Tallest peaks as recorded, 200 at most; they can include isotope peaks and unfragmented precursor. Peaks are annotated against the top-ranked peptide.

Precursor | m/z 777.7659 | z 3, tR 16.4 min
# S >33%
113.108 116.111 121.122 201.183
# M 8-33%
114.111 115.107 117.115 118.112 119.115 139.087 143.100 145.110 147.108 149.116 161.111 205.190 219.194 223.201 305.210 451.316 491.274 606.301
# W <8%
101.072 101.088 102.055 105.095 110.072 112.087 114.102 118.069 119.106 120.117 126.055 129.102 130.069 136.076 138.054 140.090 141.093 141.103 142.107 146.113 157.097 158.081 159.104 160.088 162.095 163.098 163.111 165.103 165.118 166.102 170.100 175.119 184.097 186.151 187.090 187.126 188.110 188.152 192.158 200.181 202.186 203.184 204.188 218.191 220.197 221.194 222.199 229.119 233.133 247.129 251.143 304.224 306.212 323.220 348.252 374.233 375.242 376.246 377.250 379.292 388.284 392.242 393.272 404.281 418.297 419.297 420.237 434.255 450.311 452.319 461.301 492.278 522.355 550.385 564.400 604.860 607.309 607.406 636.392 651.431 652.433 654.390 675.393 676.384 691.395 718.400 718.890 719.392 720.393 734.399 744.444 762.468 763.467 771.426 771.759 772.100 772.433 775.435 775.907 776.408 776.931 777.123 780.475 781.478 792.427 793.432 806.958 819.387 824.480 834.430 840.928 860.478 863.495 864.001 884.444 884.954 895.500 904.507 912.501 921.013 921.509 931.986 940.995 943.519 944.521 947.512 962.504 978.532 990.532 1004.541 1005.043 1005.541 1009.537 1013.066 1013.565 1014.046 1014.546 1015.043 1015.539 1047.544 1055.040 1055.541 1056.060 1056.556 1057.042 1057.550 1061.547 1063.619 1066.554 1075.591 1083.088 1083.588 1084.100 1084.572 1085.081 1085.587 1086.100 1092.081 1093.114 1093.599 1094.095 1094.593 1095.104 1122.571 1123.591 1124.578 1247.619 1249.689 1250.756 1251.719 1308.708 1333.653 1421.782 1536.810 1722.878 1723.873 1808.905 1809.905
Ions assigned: y1+ +K(itraq8) = 451.316, y2+ +L = 564.400, y3+ +S = 651.431, y4+ +E = 780.475, y5+ +D = 895.500, y6+ +N = 1009.537, y7+ +G = 1066.554, y8+ +G = 1123.591, y10++ +GK(itraq8) = 806.958, y11++ +L = 863.495, y12++ +D = 921.013, y13++ +D = 978.532, b1+ +(itraq8)-A = 376.246, b2+ +D = 491.274, b3+ +D = 606.301, b4+ +L = 719.392, b6++ +GK(itraq8) = 604.860, b9++ +GGN = 718.890, b11++ +DE = 840.928, b12++ +S = 884.444, b13++ +L = 940.995, y4-H2O+ = 762.468, y12-NH3++ = 912.501, b13-H2O++ = 931.986, a1+ = 348.252, parent-H2O+++ = 771.759, E immonium = 102.055, cleaved tag = 305.210, reporter = 113.108, reporter = 114.102, reporter = 114.111, reporter = 115.107, reporter = 116.111, reporter = 117.115, reporter = 118.112, reporter = 119.106, reporter = 119.115, reporter = 120.117, reporter = 121.122, cleaved tag isotope = 306.212, b1+ isotope = 377.250, y1+ isotope = 452.319, b2+ isotope = 492.278, b3+ isotope = 607.309, y3+ isotope = 652.433, b4+ isotope = 720.393, y4-H2O+ isotope = 763.467, parent-H2O+++ isotope = 772.100, parent-H2O+++ 2nd isotope = 772.433, y4+ isotope = 781.478, y11++ isotope = 864.001, b12++ isotope = 884.954, y12++ isotope = 921.509
Top candidate: (itraq8)-ADDLGK(itraq8)GGNDESLK(itraq8) (high, 99%)
Molecular formula: C78[13C]21H167N26[15N]3O34
Mass error: -3.7 ppm
Share of listed intensity explained: 53%
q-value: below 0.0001
Precursor neutral mass: 2330.276 Da

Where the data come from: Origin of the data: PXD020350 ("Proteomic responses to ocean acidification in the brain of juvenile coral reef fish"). In terms of species, the sample is from Acanthochromis polyacanthus. Sample details: material: whole brain; time: juvenile, 5 weeks old; extract: protein, tryptic peptides, SCX fractionated; mixed channels: control and elevated CO2 (short-term, long-term, inter-generational) for sensitive and tolerant parental phenotypes. enzyme=trypsin. Data acquired on Q Exactive HF.